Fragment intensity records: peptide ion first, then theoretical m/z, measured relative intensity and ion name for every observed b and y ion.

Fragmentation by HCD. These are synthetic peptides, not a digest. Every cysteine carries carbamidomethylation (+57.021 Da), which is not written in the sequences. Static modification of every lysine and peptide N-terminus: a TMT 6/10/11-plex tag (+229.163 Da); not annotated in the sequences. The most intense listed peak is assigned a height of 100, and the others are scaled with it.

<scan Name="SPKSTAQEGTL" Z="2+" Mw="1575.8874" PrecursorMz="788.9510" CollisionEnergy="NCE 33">
<mzs>132.102 233.150 290.171 317.202 419.214 480.300 515.818 547.272 579.848 644.369 672.880 723.404 858.545 959.593 1030.630 1158.688 1260.700 1287.731</mzs>
<intensities>2 6 1 32 2 12 18 3 54 100 62 84 2 3 7 4 15 2</intensities>
<annotation>"y1" "y2" "y3" "b1" "y4" "b5^2+" "b6^2+" "y5" "b7^2+" "b8^2+" "b9^2+" "b10^2+" "b4" "b5" "b6" "b7" "y10" "b8"</annotation>
</scan>

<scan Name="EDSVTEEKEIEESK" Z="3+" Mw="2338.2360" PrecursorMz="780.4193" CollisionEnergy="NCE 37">
<mzs>359.213 376.276 463.308 474.240 561.272 592.350 660.340 660.892 688.869 721.393 725.414 753.390 761.388 789.935 809.932 834.477 840.459 874.454 889.993 890.430 933.509 938.975 963.520 982.491 991.023 1019.473 1376.731 1449.820 1505.774 1679.910</mzs>
<intensities>33 28 53 100 33 41 32 34 27 52 29 75 18 12 21 41 27 36 11 29 50 25 28 15 26 28 3 2 4 2</intensities>
<annotation>"b1" "y1" "y2" "b2" "b3" "y3" "b4" "y7^2+" "b8^2+" "y4" "y8^2+" "b9^2+" "b5" "y9^2+" "b10^2+" "y5" "y10^2+" "b11^2+" "y11^2+" "b6" "y12^2+" "b12^2+" "y6" "b13^2+" "y13^2+" "b7" "b8" "y8" "b9" "y10"</annotation>
</scan>

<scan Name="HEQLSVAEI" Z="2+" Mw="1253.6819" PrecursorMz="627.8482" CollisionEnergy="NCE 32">
<mzs>132.102 261.145 332.182 367.229 369.211 412.727 462.261 496.272 497.780 562.301 624.330 737.414 824.446 923.515 994.552 1123.594</mzs>
<intensities>9 7 7 5 59 100 22 12 38 10 24 24 38 26 29 9</intensities>
<annotation>"y1" "y2" "y3" "b1" "b4^2+" "b5^2+" "b6^2+" "b2" "b7^2+" "b8^2+" "b3" "b4" "b5" "b6" "b7" "b8"</annotation>
</scan>

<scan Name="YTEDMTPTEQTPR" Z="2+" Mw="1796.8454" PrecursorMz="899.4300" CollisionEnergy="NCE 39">
<mzs>175.119 272.172 373.219 393.234 494.281 501.278 623.324 630.321 731.368 738.351 828.421 869.391 929.469 970.439 1060.509 1168.539 1175.536 1297.582 1304.579 1405.626 1425.641</mzs>
<intensities>17 38 10 48 20 32 18 7 4 100 29 42 12 59 58 3 17 9 7 20 6</intensities>
<annotation>"y1" "y2" "y3" "b1" "b2" "y4" "b3" "y5" "y6" "b4" "y7" "b5" "y8" "b6" "y9" "b8" "y10" "b9" "y11" "y12" "b10"</annotation>
</scan>

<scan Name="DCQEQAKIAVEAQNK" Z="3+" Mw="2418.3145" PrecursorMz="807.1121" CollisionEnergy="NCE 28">
<mzs>345.197 376.276 490.319 505.228 618.377 633.286 659.845 689.414 716.387 729.956 751.906 762.329 765.474 818.457 829.504 865.961 890.388 894.025 901.480 917.525 961.425 965.509 988.562 1022.530 1101.646</mzs>
<intensities>21 18 29 4 25 7 70 53 77 15 100 15 13 62 25 76 5 7 30 21 9 15 32 7 9</intensities>
<annotation>"b1" "y1" "y2" "b2" "y3" "b3" "b7^2+" "y4" "b8^2+" "y9^2+" "b9^2+" "b4" "y10^2+" "y5" "y11^2+" "b11^2+" "b5" "y12^2+" "b12^2+" "y6" "b6" "b13^2+" "y7" "b14^2+" "y8"</annotation>
</scan>

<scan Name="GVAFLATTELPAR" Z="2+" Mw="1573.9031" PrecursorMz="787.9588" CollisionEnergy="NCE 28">
<mzs>175.119 246.156 287.192 343.209 386.260 456.293 457.297 585.336 604.366 686.383 717.450 858.468 889.534 971.552 990.582 1118.620 1119.625 1189.658 1232.709 1288.726 1400.799</mzs>
<intensities>32 1 20 28 53 100 61 4 31 7 29 20 6 11 2 8 29 12 13 2 3</intensities>
<annotation>"y1" "y2" "b1" "y3" "b2" "y4" "b3" "y5" "b4" "y6" "b5" "y8" "b7" "y9" "b8" "y10" "b9" "y11" "b10" "y12" "b12"</annotation>
</scan>

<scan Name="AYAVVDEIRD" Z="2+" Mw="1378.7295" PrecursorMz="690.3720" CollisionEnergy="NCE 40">
<mzs>290.146 301.207 403.230 464.271 532.273 535.308 623.853 634.376 647.299 733.445 746.368 845.436 848.472 916.473 977.514 1079.537</mzs>
<intensities>16 64 75 41 80 81 7 100 7 24 9 9 66 13 24 13</intensities>
<annotation>"y2" "b1" "y3" "b2" "y4" "b3" "b9^2+" "b4" "y5" "b5" "y6" "y7" "b6" "y8" "b7" "y9"</annotation>
</scan>

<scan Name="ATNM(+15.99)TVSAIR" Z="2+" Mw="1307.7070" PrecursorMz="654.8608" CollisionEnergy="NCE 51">
<mzs>175.119 288.203 301.207 359.240 402.255 446.272 454.237 516.298 545.341 646.388 663.333 764.381</mzs>
<intensities>100 9 47 18 33 8 2 50 65 14 2 3</intensities>
<annotation>"y1" "y2" "b1" "y3" "b2" "y4" "y8^2+" "b3" "y5" "y6" "b4" "b5"</annotation>
</scan>

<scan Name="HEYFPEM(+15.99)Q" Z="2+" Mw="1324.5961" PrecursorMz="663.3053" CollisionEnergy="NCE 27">
<mzs>147.076 294.112 367.229 403.705 423.154 452.232 496.272 516.753 520.207 590.271 659.335 667.276 806.403 903.456 1032.499 1179.534</mzs>
<intensities>11 31 4 4 2 3 8 20 59 24 24 7 100 2 24 8</intensities>
<annotation>"y1" "y2" "b1" "b4^2+" "y3" "b5^2+" "b2" "b6^2+" "y4" "b7^2+" "b3" "y5" "b4" "b5" "b6" "b7"</annotation>
</scan>

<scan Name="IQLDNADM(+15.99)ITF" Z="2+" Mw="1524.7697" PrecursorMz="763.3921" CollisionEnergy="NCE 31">
<mzs>166.086 267.134 343.254 471.313 584.397 699.424 813.467 884.504 999.531 1146.566 1259.650</mzs>
<intensities>24 76 25 35 29 39 40 40 100 77 26</intensities>
<annotation>"y1" "y2" "b1" "b2" "b3" "b4" "b5" "b6" "b7" "b8" "b9"</annotation>
</scan>

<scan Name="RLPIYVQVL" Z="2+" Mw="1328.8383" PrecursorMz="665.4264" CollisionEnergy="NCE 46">
<mzs>132.102 231.170 355.250 386.271 436.781 486.316 499.355 550.345 596.408 709.492 872.556 971.624 1099.682</mzs>
<intensities>16 8 44 46 100 24 11 15 6 36 47 11 3</intensities>
<annotation>"y1" "y2" "b4^2+" "b1" "b5^2+" "b6^2+" "b2" "b7^2+" "b3" "b4" "b5" "b6" "b7"</annotation>
</scan>